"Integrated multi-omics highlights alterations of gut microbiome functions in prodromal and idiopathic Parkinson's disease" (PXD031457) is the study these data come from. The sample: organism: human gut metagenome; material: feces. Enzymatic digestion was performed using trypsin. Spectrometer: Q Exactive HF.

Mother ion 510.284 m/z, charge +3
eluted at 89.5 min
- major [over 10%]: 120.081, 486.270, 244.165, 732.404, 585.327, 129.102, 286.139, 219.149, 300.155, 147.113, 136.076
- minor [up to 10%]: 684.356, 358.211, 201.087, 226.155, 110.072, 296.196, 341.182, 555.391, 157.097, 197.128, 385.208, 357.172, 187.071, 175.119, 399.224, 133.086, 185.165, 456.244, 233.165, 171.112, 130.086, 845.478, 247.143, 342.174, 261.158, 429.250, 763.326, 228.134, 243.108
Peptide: VGEVAEVIFVGANPK (confident)
Modifications: none | Chemical formula: C70H113N17O21 | Calculated monoisotopic mass: 1527.8297 Da | Cleavages seen: 11 of 14 | Neutral mass: 1527.830 Da | Residues the ladder does not order: V1-G2, E6-V7, F9-V10
Peak annotations:
| m/z | ion |
|---|---|
| 120.081 | Imm-F |
| 129.102 | a2 |
| 130.086 | y1-NH3 |
| 147.113 | y1 |
| 157.097 | b2 |
| 171.112 | VA internal |
| 187.071 | GE internal |
| 201.087 | AE internal |
| 219.149 | FV-CO internal |
| 226.155 | y2-H2O |
| 228.134 | VGA internal |
| 233.165 | IF-CO internal |
| 243.108 | GAN internal |
| 244.165 | y2 |
| 247.143 | FV internal |
| 261.158 | IF internal |
| 286.139 | b3 |
| 300.155 | EVA internal |
| 341.182 | y3-NH3 |
| 342.174 | VGAN internal |
| 358.211 | y3 |
| 385.208 | b4 |
| 399.224 | VAEV internal |
| 429.250 | y4 |
| 456.244 | b5 |
| 486.270 | y5 |
| 684.356 | b7 |
| 732.404 | y7 |